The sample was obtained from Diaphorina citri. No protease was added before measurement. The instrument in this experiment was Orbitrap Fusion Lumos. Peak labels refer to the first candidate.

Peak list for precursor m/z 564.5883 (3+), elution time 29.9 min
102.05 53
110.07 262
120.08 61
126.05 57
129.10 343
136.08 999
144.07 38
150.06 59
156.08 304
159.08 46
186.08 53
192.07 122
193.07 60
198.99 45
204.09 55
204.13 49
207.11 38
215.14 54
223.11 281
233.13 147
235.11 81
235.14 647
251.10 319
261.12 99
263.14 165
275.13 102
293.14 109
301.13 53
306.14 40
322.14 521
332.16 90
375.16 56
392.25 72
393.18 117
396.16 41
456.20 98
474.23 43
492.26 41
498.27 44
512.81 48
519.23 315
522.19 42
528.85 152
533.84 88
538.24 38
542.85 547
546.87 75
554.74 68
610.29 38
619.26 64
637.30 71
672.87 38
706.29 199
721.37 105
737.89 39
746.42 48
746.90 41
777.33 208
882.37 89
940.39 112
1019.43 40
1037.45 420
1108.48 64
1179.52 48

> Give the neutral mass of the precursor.
Taking the proton mass 1.00728 off the m/z and then multiplying by 3 gives 1690.743 Da.

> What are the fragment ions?
156.08 y1; 293.14 y2; 456.20 y3; 619.26 y4; 706.29 y5; 777.33 y6; 940.39 y7; 1037.45 y8; 519.23 y8++; 1108.48 y9; 554.74 y9++; 1179.52 y10; 263.14 b2; 275.13 y2-H2O; 1019.43 y8-H2O; 332.16 b3-H2O; 637.30 b6-H2O; 235.14 a2; 159.08 AS internal; 207.11 YA-CO internal; 223.11 YS-CO internal; 233.13 PY-CO internal; 235.11 YA internal; 251.10 YS internal; 261.12 PY internal; 301.13 YH internal; 306.14 YAA internal; 322.14 SYA internal; 393.18 SYAA internal; 110.07 imm(H); 136.08 imm(Y)

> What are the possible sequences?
{"VYSYAAPYASYYHH": "almost certain, 99%"}

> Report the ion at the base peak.
m/z 136.08, ion imm(Y), the immonium ion of tyrosine.